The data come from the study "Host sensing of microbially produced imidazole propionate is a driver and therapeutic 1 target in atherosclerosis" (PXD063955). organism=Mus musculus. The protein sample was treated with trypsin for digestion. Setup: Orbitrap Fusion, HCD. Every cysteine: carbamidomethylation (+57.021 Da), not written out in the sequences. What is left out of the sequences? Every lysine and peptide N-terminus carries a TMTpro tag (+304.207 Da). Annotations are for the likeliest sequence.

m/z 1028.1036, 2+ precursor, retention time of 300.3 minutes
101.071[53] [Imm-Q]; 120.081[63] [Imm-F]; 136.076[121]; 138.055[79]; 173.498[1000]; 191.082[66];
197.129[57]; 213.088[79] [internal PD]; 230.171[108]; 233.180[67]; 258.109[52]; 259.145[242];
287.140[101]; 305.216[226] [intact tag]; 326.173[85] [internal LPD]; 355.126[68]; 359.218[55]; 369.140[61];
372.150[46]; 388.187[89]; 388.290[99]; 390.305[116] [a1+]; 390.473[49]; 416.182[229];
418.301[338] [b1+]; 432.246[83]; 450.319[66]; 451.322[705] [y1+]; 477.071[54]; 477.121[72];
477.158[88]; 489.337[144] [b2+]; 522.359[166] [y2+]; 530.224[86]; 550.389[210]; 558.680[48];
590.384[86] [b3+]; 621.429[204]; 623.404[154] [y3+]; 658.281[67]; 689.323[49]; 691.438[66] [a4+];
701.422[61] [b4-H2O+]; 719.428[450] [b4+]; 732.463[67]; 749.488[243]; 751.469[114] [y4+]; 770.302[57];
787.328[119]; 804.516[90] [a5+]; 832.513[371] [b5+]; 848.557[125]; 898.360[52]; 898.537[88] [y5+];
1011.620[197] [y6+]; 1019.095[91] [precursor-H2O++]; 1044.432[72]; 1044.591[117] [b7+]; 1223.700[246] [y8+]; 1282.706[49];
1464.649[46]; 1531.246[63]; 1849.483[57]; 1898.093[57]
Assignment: LATELPDLFQTAK
Probability correct: 99%
Monoisotopic mass: 2054.1909 Da | Mass error: +0.9 ppm | Explained intensity: 47% | Backbone bonds with an ion: 11 of 12 | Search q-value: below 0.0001 | Taxon: Mus musculus | Measured neutral mass: 2054.193 Da | Residues whose order the peaks leave open: P6-D7